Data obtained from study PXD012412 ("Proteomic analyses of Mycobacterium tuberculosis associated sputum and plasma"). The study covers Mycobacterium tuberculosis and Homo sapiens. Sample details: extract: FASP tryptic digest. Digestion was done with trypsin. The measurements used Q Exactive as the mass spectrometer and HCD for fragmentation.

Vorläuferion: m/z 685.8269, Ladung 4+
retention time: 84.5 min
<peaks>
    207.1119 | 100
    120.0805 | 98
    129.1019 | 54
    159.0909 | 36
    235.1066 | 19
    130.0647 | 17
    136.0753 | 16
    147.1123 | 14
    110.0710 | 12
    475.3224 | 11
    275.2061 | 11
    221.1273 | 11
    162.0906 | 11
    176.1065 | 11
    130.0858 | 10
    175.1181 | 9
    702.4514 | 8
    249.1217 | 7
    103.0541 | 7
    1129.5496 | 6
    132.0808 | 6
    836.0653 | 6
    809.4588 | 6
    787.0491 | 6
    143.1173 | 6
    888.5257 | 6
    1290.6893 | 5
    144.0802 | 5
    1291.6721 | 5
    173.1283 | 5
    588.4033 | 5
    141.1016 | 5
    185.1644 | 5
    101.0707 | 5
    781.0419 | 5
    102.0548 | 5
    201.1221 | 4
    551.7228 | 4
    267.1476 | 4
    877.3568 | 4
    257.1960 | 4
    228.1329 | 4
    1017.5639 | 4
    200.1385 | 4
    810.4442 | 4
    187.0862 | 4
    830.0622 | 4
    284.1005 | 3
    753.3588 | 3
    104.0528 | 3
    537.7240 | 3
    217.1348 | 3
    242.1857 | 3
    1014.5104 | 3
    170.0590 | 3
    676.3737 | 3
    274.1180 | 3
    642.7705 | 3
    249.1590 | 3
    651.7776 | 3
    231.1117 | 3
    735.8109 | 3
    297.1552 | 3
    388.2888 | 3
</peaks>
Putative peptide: SFFTDDDKQ[Deamidated]DHLSWEWNLSIKK [0.70] or SFFTDDDKQDHLSWEWNLSIKK with an M+1 precursor [0.15]
The extra dalton could be deamidation or an isotope peak.
Protein match: Rho GDP-dissociation inhibitor 2 (ARHGDIB, P52566) | Position in protein: 176-197 | Neutral mass: 2739.278 Da
Peak identities (first sequence):
102.0548	E immonium
110.0710	H immonium
120.0805	F immonium
129.1019	y1-H2O+
130.0858	y1-NH3+
147.1123	y1+
159.0909	W immonium
173.1283	internal LS-CO
200.1385	internal NL-CO
201.1221	internal LS
207.1119	a2+
221.1273	internal FT-CO
228.1329	internal NL
231.1117	internal FT-H2O
235.1066	b2+
242.1857	internal IK
249.1217	internal FT
257.1960	y2-H2O+
274.1180	internal SW
275.2061	y2+
388.2888	y3+
475.3224	y4+
588.4033	y5+
702.4514	y6+
753.3588	y18+++
787.0491	y19+++
836.0653	y20+++
888.5257	y7+
1014.5104	y16++
1017.5639	y8+
1129.5496	y18++
1290.6893	y10+